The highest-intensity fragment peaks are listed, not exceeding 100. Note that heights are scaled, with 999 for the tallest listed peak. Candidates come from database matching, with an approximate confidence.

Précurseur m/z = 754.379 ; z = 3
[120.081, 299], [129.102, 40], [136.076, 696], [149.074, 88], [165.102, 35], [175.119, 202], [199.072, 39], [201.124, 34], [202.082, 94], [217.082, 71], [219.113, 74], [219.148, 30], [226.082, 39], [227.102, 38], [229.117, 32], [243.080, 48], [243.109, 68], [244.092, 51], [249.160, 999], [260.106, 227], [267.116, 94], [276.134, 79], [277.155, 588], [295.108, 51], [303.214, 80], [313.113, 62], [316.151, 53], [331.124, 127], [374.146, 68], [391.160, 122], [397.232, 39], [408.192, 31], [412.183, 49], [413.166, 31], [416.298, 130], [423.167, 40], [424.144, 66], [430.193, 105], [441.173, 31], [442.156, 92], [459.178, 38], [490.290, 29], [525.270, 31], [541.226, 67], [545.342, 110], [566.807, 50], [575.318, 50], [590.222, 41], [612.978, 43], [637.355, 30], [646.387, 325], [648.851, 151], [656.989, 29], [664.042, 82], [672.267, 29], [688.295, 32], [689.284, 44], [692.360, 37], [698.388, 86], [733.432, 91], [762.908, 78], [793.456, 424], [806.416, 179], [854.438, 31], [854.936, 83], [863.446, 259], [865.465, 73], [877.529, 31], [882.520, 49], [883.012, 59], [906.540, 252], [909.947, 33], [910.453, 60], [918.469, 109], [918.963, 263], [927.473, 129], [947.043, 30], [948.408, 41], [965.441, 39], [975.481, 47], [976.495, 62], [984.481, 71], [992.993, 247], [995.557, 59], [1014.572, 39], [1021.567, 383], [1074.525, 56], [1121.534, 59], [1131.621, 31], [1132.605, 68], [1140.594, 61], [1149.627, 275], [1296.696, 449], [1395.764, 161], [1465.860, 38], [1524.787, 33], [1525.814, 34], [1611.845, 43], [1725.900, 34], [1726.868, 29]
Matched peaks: {"249.160": "a2", "136.076": "immonium Y", "277.155": "b2", "1296.696": "y10", "793.456": "y6", "1021.567": "y8", "646.387": "y5", "120.081": "immonium F", "1149.627": "y9", "918.963": "y15-NH3^2+", "863.446": "y14^2+", "906.540": "y7", "992.993": "y16^2+", "260.106": "internal MQ", "175.119": "y1", "806.416": "y13^2+", "1395.764": "y11", "648.851": "y10^2+", "416.298": "y3", "927.473": "y15^2+", "331.124": "internal NSE", "391.160": "internal FQD", "545.342": "y4", "918.469": "y15-H2O^2+", "430.193": "internal NSEV", "202.082": "internal NS", "698.388": "y11^2+", "854.936": "y14-NH3^2+", "303.214": "y2", "276.134": "internal FQ", "762.908": "y12^2+", "217.082": "internal SE", "984.481": "y16-NH3^2+", "243.109": "internal QN", "374.146": "internal MQN", "1132.605": "y9-NH3", "313.113": "internal NSE-H2O", "1074.525": "y17^2+", "316.151": "internal SEV", "244.092": "internal QD", "566.807": "y9-NH3^2+", "575.318": "y9^2+", "1611.845": "y13", "948.408": "b8-NH3", "423.167": "internal YMQ", "397.232": "y6^2+", "199.072": "internal SE-H2O", "965.441": "b8", "201.124": "internal EV-CO", "229.117": "internal EV", "1131.621": "y9-H2O", "408.192": "b3", "854.438": "y14-H2O^2+"}
Call: LYMQNSEVFQDLFTELKR 0.99
Elemental formula: C102H157N25O31S
Theoretical neutral mass: 2260.1198 Da
Share of listed intensity explained: 80%
Species: Homo sapiens
Precursor neutral mass: 2260.115 Da
Order taken from the database: none

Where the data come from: Species: Homo sapiens. Ions fragmented via HCD.